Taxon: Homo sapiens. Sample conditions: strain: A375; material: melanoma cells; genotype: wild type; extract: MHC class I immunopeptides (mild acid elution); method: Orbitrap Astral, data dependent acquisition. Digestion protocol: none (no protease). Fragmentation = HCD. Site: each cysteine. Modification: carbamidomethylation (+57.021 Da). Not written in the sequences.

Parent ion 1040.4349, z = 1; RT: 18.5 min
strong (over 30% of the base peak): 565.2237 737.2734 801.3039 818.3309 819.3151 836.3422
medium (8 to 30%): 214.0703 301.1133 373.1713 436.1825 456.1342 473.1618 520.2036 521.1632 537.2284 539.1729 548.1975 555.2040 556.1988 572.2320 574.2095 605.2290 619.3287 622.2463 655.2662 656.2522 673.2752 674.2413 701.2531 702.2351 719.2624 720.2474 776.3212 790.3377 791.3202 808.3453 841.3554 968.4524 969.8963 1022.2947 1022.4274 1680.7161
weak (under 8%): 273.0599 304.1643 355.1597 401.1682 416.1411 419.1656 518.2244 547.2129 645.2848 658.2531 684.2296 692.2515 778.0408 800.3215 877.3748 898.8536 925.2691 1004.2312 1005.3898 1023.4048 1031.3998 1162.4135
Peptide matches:
1) YTGNEGDVW [confident, 99%]
Elemental formula: C46H61N11O17
Calculated mass: 1039.4247 Da
Mass error: +2.8 ppm
Matched intensity: 54%
Protein match: Dipeptidyl peptidase 2 (DPP7, Q9UHL4)
Position in protein: 74-82
Protein's organism: Homo sapiens
Precursor neutral mass: 1039.428 Da
Order taken from the database: G3-N4
Peak identities:
836.34  b8
737.27  b7
819.32  b8-NH3
818.33  b8-H2O
565.22  b5
1022.43  p-H2O
548.20  b5-NH3
720.25  b7-NH3
776.32  y7
436.18  b4
808.35  a8
719.26  b7-H2O
537.23  a5
301.11  internal GNE
622.25  b6
1023.40  p-NH3
304.16  y2
877.37  y8
547.21  b5-H2O
401.17  internal EGDV
416.14  internal NEGD